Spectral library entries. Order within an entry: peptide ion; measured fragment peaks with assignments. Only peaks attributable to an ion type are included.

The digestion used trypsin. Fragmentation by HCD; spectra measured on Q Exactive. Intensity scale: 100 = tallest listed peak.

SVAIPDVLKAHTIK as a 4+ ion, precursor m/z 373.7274
"129.102","100" y(1)-H2O;
"130.086","24" y(1)-NH3;
"147.113","23" y(1);
"159.113","58" a(2);
"187.108","15" b(2);
"242.185","4" y(2)-H2O;
"312.154","11" int. PDV;
"361.244","3" y(3);
"498.300","4" y(4);
"551.329","5" y(5)-H2O;
"569.341","9" y(5);
"697.434","7" y(6);
"810.521","4" y(7)
P(correct): 99%

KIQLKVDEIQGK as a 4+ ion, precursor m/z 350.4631
"129.102","100" y(1)-H2O;
"130.086","34" y(1)-NH3;
"147.113","29" y(1);
"186.123","7" y(2)-H2O;
"187.107","5" y(2)-NH3;
"204.134","22" y(2);
"224.176","3" b(2)-H2O;
"225.159","3" b(2)-NH3;
"242.186","6" b(2);
"314.182","25" y(3)-H2O;
"315.165","46" y(3)-NH3;
"332.192","10" y(3);
"352.233","5" b(3)-H2O;
"353.219","6" b(3)-NH3;
"355.234","3" int. IQL;
"370.243","5" b(3);
"413.266","4" b(7) 2+;
"455.334","3" a(4);
"466.307","3" b(4)-NH3;
"483.329","8" b(4);
"611.420","3" b(5)
P(correct): 99%

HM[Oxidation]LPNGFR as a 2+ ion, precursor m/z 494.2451
"120.081","100" immonium F;
"158.092","8" y(1)-NH3;
"175.119","83" y(1);
"221.102","38" b(2)-CH4SO;
"285.099","14" b(2);
"334.185","6" b(3)-CH4SO;
"379.208","6" y(3);
"476.222","6" y(4)-NH3;
"590.307","48" y(5);
"686.366","5" y(6)-NH3;
"703.390","48" y(6);
"786.423","59" y(7)-CH4SO
P(correct): 95%